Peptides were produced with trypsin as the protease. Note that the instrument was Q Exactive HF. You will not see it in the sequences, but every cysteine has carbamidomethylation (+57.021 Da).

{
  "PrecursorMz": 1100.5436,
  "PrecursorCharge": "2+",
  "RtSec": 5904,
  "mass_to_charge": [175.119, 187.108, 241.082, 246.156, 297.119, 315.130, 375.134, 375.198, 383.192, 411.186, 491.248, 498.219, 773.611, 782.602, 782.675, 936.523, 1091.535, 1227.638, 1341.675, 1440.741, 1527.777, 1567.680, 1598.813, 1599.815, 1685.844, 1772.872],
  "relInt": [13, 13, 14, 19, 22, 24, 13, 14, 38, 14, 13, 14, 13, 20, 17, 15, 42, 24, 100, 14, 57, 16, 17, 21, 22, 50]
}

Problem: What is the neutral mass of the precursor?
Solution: 2199.073 Da, the result of (m/z minus 1.00728) times 2.

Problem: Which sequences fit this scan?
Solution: QEGISSASVNSGFFTTLVEAR
Estimated confidence: very high, 99%

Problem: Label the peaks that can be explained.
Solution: y1 = 175.12 | internal SV = 187.11 | b2-NH3 = 241.08 | y2 = 246.16 | b3-H2O = 297.12 | b3 = 315.13 | y3 = 375.20 | b4-NH3 = 411.19 | b5-NH3 = 498.22 | prec-H2O^2 = 1091.54 | y11 = 1227.64 | y12 = 1341.68 | y13 = 1440.74 | y14 = 1527.78 | y15 = 1598.81 | y15+i = 1599.82 | y16 = 1685.84 | y17 = 1772.87

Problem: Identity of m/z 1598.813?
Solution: m/z: 1598.813 | Ion: y15 | Description: the last 15 residues (ASVNSGFFTTLVEAR), charge 1+

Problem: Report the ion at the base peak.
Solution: m/z 1341.675 is assigned as y12, that is, the last 12 residues (NSGFFTTLVEAR), charge 1+.

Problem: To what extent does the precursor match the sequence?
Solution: The computed m/z is 1100.5477; the error is therefore -3.7 ppm.